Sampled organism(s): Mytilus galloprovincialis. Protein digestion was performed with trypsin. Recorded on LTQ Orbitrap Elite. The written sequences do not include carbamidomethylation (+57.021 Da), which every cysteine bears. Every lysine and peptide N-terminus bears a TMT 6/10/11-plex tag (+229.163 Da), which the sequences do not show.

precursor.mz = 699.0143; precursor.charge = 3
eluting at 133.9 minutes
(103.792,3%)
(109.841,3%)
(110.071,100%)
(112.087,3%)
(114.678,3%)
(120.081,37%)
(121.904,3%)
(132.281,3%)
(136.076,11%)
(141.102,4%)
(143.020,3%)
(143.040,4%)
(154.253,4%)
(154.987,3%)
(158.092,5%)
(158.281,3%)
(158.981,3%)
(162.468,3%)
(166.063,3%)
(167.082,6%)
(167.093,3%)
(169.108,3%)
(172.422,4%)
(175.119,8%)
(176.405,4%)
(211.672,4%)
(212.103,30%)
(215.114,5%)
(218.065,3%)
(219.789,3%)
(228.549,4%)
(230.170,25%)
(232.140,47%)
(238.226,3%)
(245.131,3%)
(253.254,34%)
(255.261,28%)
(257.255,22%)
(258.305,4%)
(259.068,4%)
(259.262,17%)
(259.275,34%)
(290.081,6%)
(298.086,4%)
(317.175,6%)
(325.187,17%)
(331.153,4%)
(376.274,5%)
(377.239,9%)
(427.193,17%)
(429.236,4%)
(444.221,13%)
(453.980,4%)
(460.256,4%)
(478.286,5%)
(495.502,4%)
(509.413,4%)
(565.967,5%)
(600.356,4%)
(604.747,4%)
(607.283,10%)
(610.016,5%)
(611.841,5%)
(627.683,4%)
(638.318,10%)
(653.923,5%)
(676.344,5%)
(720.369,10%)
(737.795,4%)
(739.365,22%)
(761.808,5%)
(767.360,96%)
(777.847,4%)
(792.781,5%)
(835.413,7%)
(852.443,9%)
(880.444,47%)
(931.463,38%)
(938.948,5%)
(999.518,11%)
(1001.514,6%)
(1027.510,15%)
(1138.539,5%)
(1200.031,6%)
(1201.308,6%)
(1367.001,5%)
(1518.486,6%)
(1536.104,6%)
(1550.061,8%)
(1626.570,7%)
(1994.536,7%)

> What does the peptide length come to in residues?
15 amino acid residues.

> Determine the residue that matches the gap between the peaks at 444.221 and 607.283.
The residue mass of tyrosine (Y) is 163.063, which matches the gap of 163.062.

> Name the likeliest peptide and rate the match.
FTCELFHPNIYPDGR
Estimated confidence: secure
Also possible: none

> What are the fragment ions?
110.071 [imm(H)] | 112.087 [imm(R-NH3)] | 120.081 [imm(F)] | 136.076 [imm(Y)] | 158.092 [y1-NH3] | 175.119 [y1] | 212.103 [internal PN] | 215.114 [y2-NH3] | 230.170 [cleaved tag] | 232.140 [y2] | 290.081 [internal CE] | 325.187 [internal PNI] | 377.239 [b1] | 427.193 [y4-NH3] | 444.221 [y4] | 478.286 [b2] | 607.283 [y5] | 638.318 [b3] | 720.369 [y6] | 739.365 [a4] | 767.360 [b4] | 852.443 [a5] | 880.444 [b5] | 931.463 [y8] | 999.518 [a6] | 1027.510 [b6]

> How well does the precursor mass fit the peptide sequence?
Calc. m/z 699.0138, error +0.7 ppm.

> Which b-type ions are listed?
b1, b2, b3, b4, b5 and b6.

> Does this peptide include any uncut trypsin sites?
No site was missed.

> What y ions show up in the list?
y1, y2, y4, y5, y6 and y8.